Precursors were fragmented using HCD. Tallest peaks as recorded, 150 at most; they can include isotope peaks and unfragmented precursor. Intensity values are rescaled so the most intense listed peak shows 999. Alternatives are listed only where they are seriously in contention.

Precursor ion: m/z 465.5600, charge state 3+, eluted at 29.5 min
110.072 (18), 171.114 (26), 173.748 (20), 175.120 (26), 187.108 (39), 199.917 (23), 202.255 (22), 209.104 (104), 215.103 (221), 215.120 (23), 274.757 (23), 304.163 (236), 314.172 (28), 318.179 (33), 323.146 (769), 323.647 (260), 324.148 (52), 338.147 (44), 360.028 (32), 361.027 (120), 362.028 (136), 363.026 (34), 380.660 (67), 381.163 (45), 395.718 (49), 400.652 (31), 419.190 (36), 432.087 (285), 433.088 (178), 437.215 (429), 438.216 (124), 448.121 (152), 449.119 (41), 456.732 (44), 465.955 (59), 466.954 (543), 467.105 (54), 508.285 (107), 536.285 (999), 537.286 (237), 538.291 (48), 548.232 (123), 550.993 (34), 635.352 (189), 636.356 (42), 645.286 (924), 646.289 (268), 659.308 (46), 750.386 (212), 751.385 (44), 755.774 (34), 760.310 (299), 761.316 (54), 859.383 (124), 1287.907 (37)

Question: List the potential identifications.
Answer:
1) HAEVVVDPEDER (confidence 90%)

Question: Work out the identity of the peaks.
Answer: 110.072 [Imm-H]; 175.120 [y1]; 187.108 [VD-28 internal]; 209.104 [b2]; 215.103 [VD internal]; 304.163 [y2]; 314.172 [VVD internal]; 318.179 [b6^2]; 323.146 [y5^2]; 323.647 [y5^2 13C]; 324.148 [y5^2 13C2]; 338.147 [b3]; 380.660 [y6^2]; 381.163 [y6^2 13C]; 419.190 [y3]; 437.215 [b4]; 438.216 [b4 13C]; 536.285 [b5]; 537.286 [b5 13C]; 538.291 [b5 13C2]; 548.232 [y4]; 635.352 [b6]; 636.356 [b6 13C]; 645.286 [y5]; 646.289 [y5 13C]; 750.386 [b7]; 751.385 [b7 13C]; 760.310 [y6]; 761.316 [y6 13C]; 859.383 [y7]

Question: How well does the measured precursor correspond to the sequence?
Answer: Calculated m/z 465.5564 implies an error of +7.7 ppm.